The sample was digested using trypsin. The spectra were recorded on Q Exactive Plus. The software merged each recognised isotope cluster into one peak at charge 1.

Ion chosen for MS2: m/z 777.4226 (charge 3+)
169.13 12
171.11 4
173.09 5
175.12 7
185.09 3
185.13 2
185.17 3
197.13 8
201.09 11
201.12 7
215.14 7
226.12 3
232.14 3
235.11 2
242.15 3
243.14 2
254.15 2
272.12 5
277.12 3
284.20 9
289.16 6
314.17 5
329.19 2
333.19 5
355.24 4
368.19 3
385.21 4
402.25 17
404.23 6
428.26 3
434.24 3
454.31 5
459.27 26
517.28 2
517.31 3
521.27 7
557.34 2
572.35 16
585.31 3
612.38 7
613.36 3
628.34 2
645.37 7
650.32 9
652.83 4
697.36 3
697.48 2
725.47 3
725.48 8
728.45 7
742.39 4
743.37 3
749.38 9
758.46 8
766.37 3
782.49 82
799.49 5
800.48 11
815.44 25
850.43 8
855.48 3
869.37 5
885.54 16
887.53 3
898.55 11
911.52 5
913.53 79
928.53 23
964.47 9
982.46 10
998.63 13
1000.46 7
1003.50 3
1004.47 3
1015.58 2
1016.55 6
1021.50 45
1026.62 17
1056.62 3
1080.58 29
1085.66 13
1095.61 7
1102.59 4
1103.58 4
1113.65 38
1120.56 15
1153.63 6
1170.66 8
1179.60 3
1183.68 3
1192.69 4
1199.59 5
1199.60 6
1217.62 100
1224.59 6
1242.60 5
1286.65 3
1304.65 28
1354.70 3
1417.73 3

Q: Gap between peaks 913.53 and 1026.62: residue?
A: Peak-to-peak difference 113.09; matches leucine or isoleucine (L/I), residue mass 113.08.

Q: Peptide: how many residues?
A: It has 22 residues.

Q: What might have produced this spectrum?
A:
1) RVVVTGLGMLSPVGNTVESTWK: 0.99

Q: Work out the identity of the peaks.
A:
169.13 int. PV-CO
171.11 int. GL
185.09 int. SP
197.13 int. PV
201.12 int. VT
254.15 int. PVG
333.19 y2
368.19 int. PVGN
434.24 y3
454.31 b4
521.27 y4
612.38 b6
650.32 y5
652.83 y12++
697.48 a7
725.47 b7
749.38 y6
766.37 y14-NH3++
782.49 b8
850.43 y7
885.54 a9
913.53 b9
964.47 y8
1003.50 y9-H2O
1004.47 y9-NH3
1021.50 y9
1026.62 b10
1113.65 b11
1120.56 y10
1192.69 b12-H2O
1199.60 y11-H2O
1217.62 y11
1286.65 y12-H2O
1304.65 y12
1417.73 y13

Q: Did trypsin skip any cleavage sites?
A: The missed-cleavage count is 1, with no cut after R1.

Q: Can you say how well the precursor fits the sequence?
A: The error is -0.2 ppm, given a calculated m/z of 777.4227.